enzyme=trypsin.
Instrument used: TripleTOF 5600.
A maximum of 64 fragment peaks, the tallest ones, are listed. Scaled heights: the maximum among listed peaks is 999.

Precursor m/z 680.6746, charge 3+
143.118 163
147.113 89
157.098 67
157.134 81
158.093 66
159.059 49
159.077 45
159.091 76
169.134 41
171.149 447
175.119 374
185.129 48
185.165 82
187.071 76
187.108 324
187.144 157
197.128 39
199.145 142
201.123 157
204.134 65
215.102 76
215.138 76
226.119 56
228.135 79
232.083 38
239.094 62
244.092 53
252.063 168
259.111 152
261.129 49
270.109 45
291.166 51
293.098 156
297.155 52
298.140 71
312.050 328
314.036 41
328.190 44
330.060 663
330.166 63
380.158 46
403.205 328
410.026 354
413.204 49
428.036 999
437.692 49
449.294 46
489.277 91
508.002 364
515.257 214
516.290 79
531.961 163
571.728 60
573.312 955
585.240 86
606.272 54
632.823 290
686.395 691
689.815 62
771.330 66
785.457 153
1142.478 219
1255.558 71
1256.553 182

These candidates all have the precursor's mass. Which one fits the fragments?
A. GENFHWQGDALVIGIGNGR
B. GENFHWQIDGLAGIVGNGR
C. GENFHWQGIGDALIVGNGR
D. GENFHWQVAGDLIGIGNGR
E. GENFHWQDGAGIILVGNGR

Selected: A, GENFHWQGDALVIGIGNGR. Ion matches (b and y): 12 for A, 5 for B, 5 for C, 8 for D and 7 for E.

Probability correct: 99%
Assignments:
* 158.093 = y_1-NH3
* 159.077 = a_2
* 159.091 = immonium W
* 175.119 = y_1
* 187.071 = b_2
* 228.135 = int. GIG
* 244.092 = int. GDA
* 403.205 = y_4
* 516.290 = y_5
* 571.728 = b_10++
* 573.312 = y_6
* 585.240 = b_5
* 686.395 = y_7
* 771.330 = b_6
* 785.457 = y_8
* 1142.478 = b_10
* 1255.558 = b_11